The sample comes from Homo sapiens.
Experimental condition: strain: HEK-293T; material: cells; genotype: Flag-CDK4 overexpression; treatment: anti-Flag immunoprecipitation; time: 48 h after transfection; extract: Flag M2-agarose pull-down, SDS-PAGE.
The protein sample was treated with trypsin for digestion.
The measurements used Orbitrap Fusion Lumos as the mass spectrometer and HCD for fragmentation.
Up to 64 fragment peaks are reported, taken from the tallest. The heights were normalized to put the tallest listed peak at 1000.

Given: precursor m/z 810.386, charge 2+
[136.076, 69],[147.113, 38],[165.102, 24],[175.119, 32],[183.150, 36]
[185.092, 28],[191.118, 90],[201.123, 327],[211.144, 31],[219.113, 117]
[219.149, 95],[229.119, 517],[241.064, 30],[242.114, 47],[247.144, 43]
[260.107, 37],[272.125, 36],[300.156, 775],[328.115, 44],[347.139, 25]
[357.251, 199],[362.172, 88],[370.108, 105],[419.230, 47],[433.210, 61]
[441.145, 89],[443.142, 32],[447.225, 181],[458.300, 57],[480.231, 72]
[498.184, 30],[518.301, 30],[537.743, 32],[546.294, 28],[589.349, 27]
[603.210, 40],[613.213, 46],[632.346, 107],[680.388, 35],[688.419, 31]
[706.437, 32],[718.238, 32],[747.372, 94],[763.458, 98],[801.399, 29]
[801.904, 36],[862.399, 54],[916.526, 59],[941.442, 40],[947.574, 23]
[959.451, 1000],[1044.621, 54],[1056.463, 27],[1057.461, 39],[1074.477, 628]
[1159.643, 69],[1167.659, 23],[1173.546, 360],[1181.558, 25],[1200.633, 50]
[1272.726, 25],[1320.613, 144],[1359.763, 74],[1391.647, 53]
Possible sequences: {"DLAFVDPDDC(pam)TPLK": 0.90}
Modifications: propionamide on C10 | Formula: C71H110N16O25S | Calculated monoisotopic mass: 1618.7549 Da | Matched intensity: 81% | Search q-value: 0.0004 | Measured neutral mass: 1618.757 Da | Stretches of unproven order: D1-L2, P12-L13
Fragment matches:
147.113  y(1)
183.150  internal PL-CO
191.118  internal AF-CO
201.123  a(2)
211.144  internal PL
219.113  internal AF
219.149  internal FV-CO
229.119  b(2)
247.144  internal FV
300.156  b(3)
328.115  internal DPD
357.251  y(3)
362.172  internal FVD
419.230  a(4)
433.210  internal AFVD
443.142  internal DPDD
447.225  b(4)
458.300  y(4)
480.231  y(8) 2+
518.301  a(5)
537.743  y(9) 2+
546.294  b(5)
603.210  internal PDDC(pam)T
632.346  y(5)
747.372  y(6)
862.399  y(7)
941.442  y(8)-H2O
959.451  y(8)
1056.463  y(9)-H2O
1057.461  y(9)-NH3
1074.477  y(9)
1173.546  y(10)
1320.613  y(11)
1391.647  y(12)